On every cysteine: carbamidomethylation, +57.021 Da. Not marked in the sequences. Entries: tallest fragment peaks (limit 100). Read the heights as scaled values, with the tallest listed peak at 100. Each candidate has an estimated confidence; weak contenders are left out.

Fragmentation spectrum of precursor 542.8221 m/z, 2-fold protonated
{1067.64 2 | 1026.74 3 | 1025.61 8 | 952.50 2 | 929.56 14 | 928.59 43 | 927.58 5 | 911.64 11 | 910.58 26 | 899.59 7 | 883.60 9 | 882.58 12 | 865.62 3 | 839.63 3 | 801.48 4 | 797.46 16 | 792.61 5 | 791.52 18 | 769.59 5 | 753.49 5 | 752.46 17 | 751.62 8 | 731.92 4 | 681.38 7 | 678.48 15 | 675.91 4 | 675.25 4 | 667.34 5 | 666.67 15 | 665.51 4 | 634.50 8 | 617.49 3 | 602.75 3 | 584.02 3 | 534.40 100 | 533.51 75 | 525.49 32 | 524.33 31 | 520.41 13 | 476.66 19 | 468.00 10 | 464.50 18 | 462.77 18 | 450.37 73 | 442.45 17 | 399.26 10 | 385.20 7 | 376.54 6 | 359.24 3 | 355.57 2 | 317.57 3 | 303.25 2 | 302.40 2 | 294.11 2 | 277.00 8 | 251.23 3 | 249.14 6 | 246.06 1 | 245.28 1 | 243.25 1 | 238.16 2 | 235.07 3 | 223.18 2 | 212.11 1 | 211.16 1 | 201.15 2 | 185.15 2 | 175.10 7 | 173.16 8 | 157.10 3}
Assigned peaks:
175.10  y1 +R
678.48  y5
791.52  y6 +L
928.59  y7 +H
294.11  b2 +RH
520.41  b4 +LL
634.50  b5 +N
797.46  b6 +Y
399.26  b6++
910.58  b7 +L
157.10  y1-H2O
617.49  b5-NH3
882.58  a7
533.51  p-H2O++
792.61  y6 M+1
911.64  b7 M+1
929.56  y7 M+1
Candidate: RHLLNYLR - 99%
Monoisotopic mass: 1083.6301 Da | Precursor error: -0.5 ppm | Explained intensity: 36% | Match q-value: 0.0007 | Source protein: Small ribosomal subunit protein uS15 (rpsO, A6QGH2) | Position in protein: 64-71 | Protein's organism: Staphylococcus aureus | Observed mass: 1083.630 Da

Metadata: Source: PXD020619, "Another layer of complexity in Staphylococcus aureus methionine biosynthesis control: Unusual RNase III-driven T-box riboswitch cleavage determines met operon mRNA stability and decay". Sample source (organism): Staphylococcus aureus subsp. aureus str. Newman. Peptides were generated by digestion with trypsin. Fragment m/z values are accurate only to about 0.5.